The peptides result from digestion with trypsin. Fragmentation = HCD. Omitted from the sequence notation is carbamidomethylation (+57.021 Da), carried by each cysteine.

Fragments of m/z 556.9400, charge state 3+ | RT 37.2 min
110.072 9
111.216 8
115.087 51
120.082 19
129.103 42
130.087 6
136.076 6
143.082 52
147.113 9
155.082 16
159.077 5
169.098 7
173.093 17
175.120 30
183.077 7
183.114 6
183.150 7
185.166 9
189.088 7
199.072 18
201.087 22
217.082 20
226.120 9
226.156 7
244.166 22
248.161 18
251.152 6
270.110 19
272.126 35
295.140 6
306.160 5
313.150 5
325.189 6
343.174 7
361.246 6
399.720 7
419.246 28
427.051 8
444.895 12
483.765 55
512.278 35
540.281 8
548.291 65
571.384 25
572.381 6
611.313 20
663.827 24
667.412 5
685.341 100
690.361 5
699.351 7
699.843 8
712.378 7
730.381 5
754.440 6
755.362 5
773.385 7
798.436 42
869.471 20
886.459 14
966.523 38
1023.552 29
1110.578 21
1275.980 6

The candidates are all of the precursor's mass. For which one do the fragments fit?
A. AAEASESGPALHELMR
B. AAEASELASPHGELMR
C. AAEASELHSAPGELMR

Selected: A, AAEASESGPALHELMR.

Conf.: confident, 99%
Matched peaks: 110.07 imm(H), 115.09 a2+, 143.08 b2+, 155.08 internal GP, 159.08 internal AS, 169.10 internal PA, 173.09 internal AE-CO, 175.12 y1+, 183.08 internal AE-H2O, 189.09 internal SE-CO, 199.07 internal SE-H2O, 201.09 internal AE, 217.08 internal SE, 226.12 internal GPA, 251.15 internal LH, 272.13 b3+, 306.16 y2+, 313.15 internal SGPA, 343.17 y5++, 399.72 y6++, 419.25 y3+, 483.77 y8++, 512.28 y9++, 548.29 y4+, 611.31 y11-H2O++, 663.83 y12++, 685.34 y5+, 699.35 y13++, 755.36 y14-NH3++, 798.44 y6+, 869.47 y7+, 966.52 y8+, 1023.55 y9+, 1110.58 y10+